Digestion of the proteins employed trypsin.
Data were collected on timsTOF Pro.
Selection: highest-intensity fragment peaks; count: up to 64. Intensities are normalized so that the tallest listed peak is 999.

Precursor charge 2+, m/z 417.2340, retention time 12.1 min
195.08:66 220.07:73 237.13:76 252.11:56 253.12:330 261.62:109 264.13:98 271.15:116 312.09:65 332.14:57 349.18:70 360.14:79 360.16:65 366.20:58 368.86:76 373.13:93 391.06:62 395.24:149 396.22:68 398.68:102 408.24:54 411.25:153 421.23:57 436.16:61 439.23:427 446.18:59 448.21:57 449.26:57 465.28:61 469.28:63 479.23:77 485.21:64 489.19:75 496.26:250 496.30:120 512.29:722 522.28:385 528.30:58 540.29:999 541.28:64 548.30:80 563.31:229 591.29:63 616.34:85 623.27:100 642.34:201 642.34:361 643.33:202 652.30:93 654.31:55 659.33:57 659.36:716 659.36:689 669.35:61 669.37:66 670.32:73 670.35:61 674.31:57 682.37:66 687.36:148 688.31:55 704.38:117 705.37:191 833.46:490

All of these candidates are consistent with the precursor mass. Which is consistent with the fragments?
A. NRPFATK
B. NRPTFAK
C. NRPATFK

Answer: C
Matched b and y ions stand at 3 for A, 3 for B and 5 for C.

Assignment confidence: 0.95
Identified fragments:
563.31 y5
271.15 b2
439.23 b4
540.29 b5
687.36 b6
421.23 b4-H2O
522.28 b5-H2O
669.35 b6-H2O
411.25 a4
512.29 a5
659.36 a6
408.24 precursor-H2O(2+)
833.46 precursor